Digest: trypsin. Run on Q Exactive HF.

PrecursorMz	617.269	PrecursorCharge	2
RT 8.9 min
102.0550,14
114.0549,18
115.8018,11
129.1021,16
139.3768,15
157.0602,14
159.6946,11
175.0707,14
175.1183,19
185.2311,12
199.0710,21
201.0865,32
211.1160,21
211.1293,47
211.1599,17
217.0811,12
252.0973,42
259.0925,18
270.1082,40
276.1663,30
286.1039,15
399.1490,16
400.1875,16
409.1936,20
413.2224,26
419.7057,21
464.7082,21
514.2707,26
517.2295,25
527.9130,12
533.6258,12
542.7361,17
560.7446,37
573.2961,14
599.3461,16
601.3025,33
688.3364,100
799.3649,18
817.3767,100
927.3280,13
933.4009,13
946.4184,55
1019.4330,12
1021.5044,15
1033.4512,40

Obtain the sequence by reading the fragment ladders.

In neutral form, the 2+ precursor at m/z 617.269 has a mass of 1232.523 Da.

The y series is read from the C-terminus and starts from water plus a proton (19.018):
y1 175.1183: +156.1005 = R
y2 276.1663: +101.0480 = T
y3 413.2224: +137.0561 = H
y4 514.2707: +101.0483 = T
y5 601.3025: +87.0318 = S
y6 688.3364: +87.0339 = S
y7 817.3767: +129.0403 = E
y8 946.4184: +129.0417 = E
y9 1033.4512: +87.0328 = S
Difference between MH+ and the last y ion: 200.08 = a mass that would fit A + E

b ladder from the N-terminus, baseline proton = 1.007:
b1 114.0549: +113.0476 = A with the terminal +42.01
b2 201.0865: +87.0316 = S

Matched to [Acetyl]-ASSEESSTHTR, 1232.527 Da calc.

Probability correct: 99%
Matched peaks:
817.38: y7
688.34: y6
946.42: y8
1033.45: y9
270.11: b3-H2O
560.74: y10++
601.30: y5
201.09: b2
276.17: y2
514.27: y4
413.22: y3
517.23: y9++
464.71: y8-H2O++
199.07: int. SE-H2O
409.19: y7++
175.12: y1
259.09: int. EE
114.05: b1
799.36: y7-H2O
400.19: y7-H2O++
399.15: b4-H2O
102.06: imm(E)
157.06: int. SS-H2O
175.07: int. SS
217.08: int. SE